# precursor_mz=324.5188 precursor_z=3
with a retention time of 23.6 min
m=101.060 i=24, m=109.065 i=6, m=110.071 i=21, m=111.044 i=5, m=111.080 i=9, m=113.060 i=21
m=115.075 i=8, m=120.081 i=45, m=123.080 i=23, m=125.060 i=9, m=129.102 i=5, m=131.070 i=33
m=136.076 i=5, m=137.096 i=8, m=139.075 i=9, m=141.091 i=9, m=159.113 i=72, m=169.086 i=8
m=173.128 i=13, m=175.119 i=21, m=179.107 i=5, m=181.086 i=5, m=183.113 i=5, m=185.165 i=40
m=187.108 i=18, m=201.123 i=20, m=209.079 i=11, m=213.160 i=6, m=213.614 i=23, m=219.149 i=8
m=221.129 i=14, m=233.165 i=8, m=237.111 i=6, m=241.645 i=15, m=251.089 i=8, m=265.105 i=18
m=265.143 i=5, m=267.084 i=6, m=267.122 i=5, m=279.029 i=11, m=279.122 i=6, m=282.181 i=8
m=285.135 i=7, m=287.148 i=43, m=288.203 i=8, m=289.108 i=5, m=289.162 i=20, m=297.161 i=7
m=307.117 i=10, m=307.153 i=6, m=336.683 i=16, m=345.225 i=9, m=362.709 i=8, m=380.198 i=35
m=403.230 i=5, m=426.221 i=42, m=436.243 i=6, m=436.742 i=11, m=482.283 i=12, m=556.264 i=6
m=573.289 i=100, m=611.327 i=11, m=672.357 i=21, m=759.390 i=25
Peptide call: VLSVFHNR [high, 99%]
Modified residues: none | Elemental formula: C44H70N14O11 | Precursor error: -0.3 ppm | Matched intensity: 61% | Cleavages seen: 7 of 7 | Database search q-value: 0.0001 | Order taken from the database: none
Peak annotations: imm(H) 110.071, imm(F) 120.081, int SV-CO 159.113, int LS-CO 173.128, y1+ 175.119, int LS-H2O 183.113, a2+ 185.165, int SV 187.108, int LS 201.123, b2+ 213.160, y3++ 213.614, b3-H2O+ 282.181, int FH 285.135, y4++ 287.148, y2+ 289.162, y5++ 336.683, y6++ 380.198, y3+ 426.221, y7++ 436.742, y4-NH3+ 556.264, y4+ 573.289, y5+ 672.357, y6+ 759.390

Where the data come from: The protease used was trypsin. Instrument: Orbitrap Exploris 480, HCD.